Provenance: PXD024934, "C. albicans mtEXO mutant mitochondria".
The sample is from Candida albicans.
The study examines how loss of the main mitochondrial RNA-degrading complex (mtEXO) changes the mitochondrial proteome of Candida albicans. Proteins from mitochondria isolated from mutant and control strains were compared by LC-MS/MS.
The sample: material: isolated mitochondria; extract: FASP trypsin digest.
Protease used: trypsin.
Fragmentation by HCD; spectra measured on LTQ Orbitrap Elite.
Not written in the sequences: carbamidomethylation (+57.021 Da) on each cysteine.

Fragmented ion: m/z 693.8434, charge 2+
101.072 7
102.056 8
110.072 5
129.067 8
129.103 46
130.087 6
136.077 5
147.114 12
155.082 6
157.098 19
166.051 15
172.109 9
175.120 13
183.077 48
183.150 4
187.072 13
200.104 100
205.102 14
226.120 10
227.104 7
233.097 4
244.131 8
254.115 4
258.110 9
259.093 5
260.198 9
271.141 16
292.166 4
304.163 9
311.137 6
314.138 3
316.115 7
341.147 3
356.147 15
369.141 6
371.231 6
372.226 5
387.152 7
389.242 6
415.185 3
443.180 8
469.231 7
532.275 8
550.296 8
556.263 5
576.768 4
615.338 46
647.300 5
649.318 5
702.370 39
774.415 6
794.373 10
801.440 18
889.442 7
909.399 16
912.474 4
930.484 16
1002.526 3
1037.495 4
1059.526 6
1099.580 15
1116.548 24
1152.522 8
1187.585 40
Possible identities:
* AQAGEEVSPEELK	confident, 99%
Elemental formula: C58H95N15O24
Calculated mass: 1385.6674 Da
Intensity explained: 72%
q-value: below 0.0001
Taxon: Candida albicans
Measured neutral mass: 1385.672 Da
Residues whose order the peaks leave open: A1-Q2, P9-E10
Labelled peaks: 147.114 (y1), 260.198 (y2), 389.242 (y3), 615.338 (y5), 702.370 (y6), 801.440 (y7), 930.484 (y8), 1059.526 (y9), 1116.548 (y10), 1187.585 (y11), 200.104 (b2), 271.141 (b3), 129.103 (y1-H2O), 130.087 (y1-NH3), 371.231 (y3-H2O), 912.474 (y8-H2O), 649.318 (y12-H2O²⁺), 183.077 (b2-NH3), 254.115 (b3-NH3), 311.137 (b4-NH3), 172.109 (a2), 129.067 (internal AG), 187.072 (internal GE), 227.104 (internal PE), 258.110 (internal AGE), 259.093 (internal EE), 314.138 (internal SPE), 316.115 (internal GEE), 356.147 (internal PEE), 387.152 (internal AGEE), 415.185 (internal GEEV), 443.180 (internal SPEE), 469.231 (internal PEEL), 101.072 (Q immonium), 102.056 (E immonium)
Apparently also in the isolation window: TMDKDFDVEER [z=2] - 175.120 (y1), 233.097 (b2), 304.163 (y2), 532.275 (y4), 647.300 (y5), 794.373 (y6), 909.399 (y7), 1037.495 (y8), 1152.522 (y9)